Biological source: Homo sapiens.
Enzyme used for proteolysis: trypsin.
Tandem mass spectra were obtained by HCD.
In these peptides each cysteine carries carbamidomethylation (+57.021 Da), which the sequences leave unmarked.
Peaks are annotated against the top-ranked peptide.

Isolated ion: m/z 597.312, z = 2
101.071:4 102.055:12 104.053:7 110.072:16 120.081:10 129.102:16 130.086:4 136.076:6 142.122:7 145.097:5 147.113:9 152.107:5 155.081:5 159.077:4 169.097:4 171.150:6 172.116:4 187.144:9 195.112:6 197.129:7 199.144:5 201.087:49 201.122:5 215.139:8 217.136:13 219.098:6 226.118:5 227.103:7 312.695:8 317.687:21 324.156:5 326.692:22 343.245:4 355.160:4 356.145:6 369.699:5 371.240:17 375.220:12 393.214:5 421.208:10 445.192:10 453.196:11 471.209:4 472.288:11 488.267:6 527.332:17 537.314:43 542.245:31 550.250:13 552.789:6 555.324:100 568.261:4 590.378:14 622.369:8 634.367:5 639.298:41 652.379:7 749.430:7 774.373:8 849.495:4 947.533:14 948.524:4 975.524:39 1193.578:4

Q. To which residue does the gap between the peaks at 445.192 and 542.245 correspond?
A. Peak-to-peak difference 97.053; matches proline (P), residue mass 97.053.

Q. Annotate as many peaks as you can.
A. y2 (219.098); y4 (445.192); y5 (542.245); y6 (639.298); b3 (371.240); b5 (555.324); b6 (652.379); b6^2 (326.692); b7 (749.430); b7^2 (375.220); b9 (975.524); b9^2 (488.267); b10^2 (552.789); y2-H2O (201.087); b5-H2O (537.314); b6-H2O (634.367); b6-H2O^2 (317.687); a3 (343.245); a5 (527.332); a9 (947.533); int. TL-CO (187.144); int. PP (195.112); int. TL-H2O (197.129); int. TL (215.139); int. PE (227.103); int. PPE (324.156); int. PEE (356.145); int. PPPE (421.208); int. PPEE (453.196); int. PPPEE (550.250); imm(E) (102.055)

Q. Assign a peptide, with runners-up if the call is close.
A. RTLPSPPPEEA
Estimated confidence: 0.99

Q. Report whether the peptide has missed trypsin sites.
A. n = 1; after R1.

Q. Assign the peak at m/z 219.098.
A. You are looking at y2 at m/z 219.098, which corresponds to the last 2 residues (EA), charge 1+.